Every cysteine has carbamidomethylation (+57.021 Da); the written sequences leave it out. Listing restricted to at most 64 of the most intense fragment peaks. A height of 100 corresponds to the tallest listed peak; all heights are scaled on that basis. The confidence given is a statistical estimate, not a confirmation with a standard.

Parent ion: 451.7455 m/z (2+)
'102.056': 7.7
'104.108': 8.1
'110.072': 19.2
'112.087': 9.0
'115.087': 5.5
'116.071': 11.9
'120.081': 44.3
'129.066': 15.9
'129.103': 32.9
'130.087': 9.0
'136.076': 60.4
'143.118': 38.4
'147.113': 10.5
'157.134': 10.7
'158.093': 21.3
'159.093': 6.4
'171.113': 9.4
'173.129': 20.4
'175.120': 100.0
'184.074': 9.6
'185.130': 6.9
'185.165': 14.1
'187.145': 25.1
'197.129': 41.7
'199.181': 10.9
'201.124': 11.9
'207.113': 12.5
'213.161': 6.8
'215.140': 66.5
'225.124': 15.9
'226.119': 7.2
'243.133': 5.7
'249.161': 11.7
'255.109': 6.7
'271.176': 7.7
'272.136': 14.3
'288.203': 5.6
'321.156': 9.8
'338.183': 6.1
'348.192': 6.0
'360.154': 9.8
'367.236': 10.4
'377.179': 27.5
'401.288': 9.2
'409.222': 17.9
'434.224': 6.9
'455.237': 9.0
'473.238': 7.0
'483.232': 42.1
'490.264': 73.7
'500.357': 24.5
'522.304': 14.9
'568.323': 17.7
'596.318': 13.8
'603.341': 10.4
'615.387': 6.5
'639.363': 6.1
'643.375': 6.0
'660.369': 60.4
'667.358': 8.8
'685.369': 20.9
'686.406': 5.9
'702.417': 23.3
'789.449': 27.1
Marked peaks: y1 (175.120) | y3 (377.179) | y4 (490.264) | y5 (603.341) | y6 (660.369) | b2 (243.133) | y1-NH3 (158.093) | y2-H2O (272.136) | y3-NH3 (360.154) | y4-NH3 (473.238) | b2-H2O (225.124) | a1 (102.056) | a2 (215.140) | imm(R-NH3) (112.087)
Sequences that fit:
1. EIGILSDR [good, 90%]
Mods: none
Elemental formula: C38H67N11O14
Mass error: -11.6 ppm
Protein: Dehydrogenase FUB6 (NCU02299, Q7S571)
Residues: 112-119
Precursor neutral mass: 901.476 Da
Order taken from the database: E1-I2, S6-D7

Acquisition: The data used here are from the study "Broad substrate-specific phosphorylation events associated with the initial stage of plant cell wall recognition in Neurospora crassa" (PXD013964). The sample comes from Neurospora crassa. Sample details: strain: FGSC 2489; genotype: wild type; medium: Vogel's salts, pre-grown on 2% sucrose; treatment: cellobiose; dose: 0.5%; time: 2 minute. The peptides come from proteins digested with trypsin. The instrument was Q Exactive.